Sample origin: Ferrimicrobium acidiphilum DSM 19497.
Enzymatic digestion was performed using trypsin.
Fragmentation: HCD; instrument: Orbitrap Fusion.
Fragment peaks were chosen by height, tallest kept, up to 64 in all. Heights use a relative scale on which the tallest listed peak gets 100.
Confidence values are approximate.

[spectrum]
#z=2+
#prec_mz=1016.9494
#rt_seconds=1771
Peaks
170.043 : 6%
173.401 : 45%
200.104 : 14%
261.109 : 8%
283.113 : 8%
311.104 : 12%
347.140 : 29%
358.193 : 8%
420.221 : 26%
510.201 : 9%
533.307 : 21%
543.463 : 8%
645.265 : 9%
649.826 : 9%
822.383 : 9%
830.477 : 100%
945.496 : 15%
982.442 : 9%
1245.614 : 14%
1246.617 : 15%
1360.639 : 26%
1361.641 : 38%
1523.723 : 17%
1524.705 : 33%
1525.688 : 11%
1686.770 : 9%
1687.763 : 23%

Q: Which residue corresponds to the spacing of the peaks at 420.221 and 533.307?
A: The two peaks differ by 113.086; this matches leucine or isoleucine (L/I), residue mass 113.084.

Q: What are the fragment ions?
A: b2 = 200.104, b3 = 347.140, y4 = 420.221, b4 = 510.201, y5 = 533.307, y8 = 830.477, y9 = 945.496, y12 = 1245.614, y12 iso1 = 1246.617, y13 = 1360.639, y13 iso1 = 1361.641, y15 = 1686.770

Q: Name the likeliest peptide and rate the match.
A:
1. AQM(ox)YYDNDADPSIISGTR, 99%

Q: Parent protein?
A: Ketol-acid reductoisomerase (NADP(+)) (ilvC, A0A0D8FW30), residues 2 to 19.

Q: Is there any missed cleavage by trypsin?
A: The peptide contains none.

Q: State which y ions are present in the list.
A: y4, y5, y8, y9, y12, y13 and y15.